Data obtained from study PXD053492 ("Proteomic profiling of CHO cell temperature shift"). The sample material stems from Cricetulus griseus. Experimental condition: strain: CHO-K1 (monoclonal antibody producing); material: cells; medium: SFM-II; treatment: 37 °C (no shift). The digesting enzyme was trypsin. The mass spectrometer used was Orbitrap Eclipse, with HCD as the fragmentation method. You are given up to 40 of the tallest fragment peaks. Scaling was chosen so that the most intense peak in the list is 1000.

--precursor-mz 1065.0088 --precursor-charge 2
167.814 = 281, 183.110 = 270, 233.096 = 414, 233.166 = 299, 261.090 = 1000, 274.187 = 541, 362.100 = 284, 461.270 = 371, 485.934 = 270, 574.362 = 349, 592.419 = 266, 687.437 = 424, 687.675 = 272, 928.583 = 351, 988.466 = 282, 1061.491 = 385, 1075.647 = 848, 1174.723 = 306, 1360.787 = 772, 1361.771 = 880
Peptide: MEMDDFGEVFQILLNTVK - 90%
Modifications: none
Molecular formula: C95H149N21O30S2
Theoretical neutral mass: 2128.0221 Da
Mass error: -8.9 ppm
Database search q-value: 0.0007
From protein: Protein diaphanous homolog 1 (Diaph1, A0A9J7J7U5)
Organism: Cricetulus griseus
Order not shown by the fragments: M1-E2, M3-F6, G7-E8, Q11-I12, N15-K18
Peak assignments:
233.096 → a2
261.090 → b2
362.100 → int(MDD)
461.270 → y4
574.362 → y5
687.437 → y6
928.583 → y8
1075.647 → y9
1174.723 → y10
1360.787 → y12